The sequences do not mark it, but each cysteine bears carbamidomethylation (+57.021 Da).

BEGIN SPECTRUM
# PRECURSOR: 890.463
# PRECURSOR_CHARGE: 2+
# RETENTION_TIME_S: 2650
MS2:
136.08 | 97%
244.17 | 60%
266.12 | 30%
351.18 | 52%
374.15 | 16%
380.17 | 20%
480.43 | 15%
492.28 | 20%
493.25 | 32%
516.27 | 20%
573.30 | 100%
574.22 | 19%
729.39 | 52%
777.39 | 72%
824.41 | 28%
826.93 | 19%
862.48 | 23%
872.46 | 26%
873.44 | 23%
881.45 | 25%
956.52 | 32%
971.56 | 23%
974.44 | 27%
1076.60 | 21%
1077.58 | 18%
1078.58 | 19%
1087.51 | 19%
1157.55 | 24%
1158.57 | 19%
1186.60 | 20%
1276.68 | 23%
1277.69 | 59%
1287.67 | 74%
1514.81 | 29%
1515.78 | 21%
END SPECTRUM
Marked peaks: 516.27 y5, 573.30 y6, 729.39 y8, 956.52 y10, 1287.67 y13, 1514.81 y16, 266.12 b3, 380.17 b5, 493.25 b6, 824.41 b9, 881.45 p-H2O 2+
Proposed sequence: AGHGGITMVNIGVGPSNAK [90%]
Chemical formula: C75H126N24O24S; Calculated monoisotopic mass: 1778.9098 Da; Explained intensity: 38%; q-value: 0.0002; Precursor neutral mass: 1778.911 Da; Order taken from the database: A1-H3, T7-V9, N10-I11, G12-V13, P15-K19

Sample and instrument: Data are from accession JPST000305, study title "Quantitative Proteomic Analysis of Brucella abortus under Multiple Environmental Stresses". Organism(s): Brucella abortus. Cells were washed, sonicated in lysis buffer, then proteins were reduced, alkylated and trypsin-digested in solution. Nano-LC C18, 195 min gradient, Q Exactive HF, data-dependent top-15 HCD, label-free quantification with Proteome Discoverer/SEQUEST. Experimental condition: strain: 104-M; material: cells. Digested with trypsin.